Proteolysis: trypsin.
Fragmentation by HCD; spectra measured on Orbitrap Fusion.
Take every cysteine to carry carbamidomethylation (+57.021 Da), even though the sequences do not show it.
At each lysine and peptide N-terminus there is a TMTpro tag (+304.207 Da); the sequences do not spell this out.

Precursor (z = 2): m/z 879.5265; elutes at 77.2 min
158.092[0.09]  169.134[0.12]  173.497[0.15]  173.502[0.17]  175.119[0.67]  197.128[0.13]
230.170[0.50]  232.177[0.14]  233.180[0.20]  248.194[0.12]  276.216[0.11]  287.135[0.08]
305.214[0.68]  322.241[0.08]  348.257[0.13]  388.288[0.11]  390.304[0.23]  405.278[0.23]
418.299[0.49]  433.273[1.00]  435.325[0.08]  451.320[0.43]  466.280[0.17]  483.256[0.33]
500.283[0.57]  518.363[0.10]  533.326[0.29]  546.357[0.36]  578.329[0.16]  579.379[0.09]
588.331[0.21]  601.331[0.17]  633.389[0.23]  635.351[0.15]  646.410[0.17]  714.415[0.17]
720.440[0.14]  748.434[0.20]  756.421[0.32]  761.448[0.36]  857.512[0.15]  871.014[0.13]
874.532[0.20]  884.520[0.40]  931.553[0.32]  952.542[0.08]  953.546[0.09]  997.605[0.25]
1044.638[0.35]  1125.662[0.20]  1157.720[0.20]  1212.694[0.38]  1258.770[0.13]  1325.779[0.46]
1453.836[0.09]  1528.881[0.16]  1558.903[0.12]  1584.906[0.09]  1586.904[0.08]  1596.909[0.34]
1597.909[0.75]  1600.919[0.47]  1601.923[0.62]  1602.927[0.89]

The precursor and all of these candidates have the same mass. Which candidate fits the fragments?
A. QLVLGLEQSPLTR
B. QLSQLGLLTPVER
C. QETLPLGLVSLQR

The answer is B.

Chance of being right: 99%
Labelled peaks: [(158.09, "y1-NH3"), (169.13, "int PV-CO"), (175.12, "y1"), (197.13, "int PV"), (287.14, "y2-NH3"), (305.21, "intact tag"), (405.28, "a1"), (433.27, "b1"), (483.26, "y4-NH3"), (500.28, "y4"), (518.36, "a2"), (546.36, "b2"), (601.33, "y5"), (633.39, "b3"), (714.42, "y6"), (761.45, "b4"), (857.51, "b5-NH3"), (871.01, "parent-NH3 2+"), (874.53, "b5"), (884.52, "y8"), (931.55, "b6"), (997.61, "y9"), (1044.64, "b7"), (1125.66, "y10"), (1157.72, "b8"), (1212.69, "y11"), (1258.77, "b9"), (1325.78, "y12")]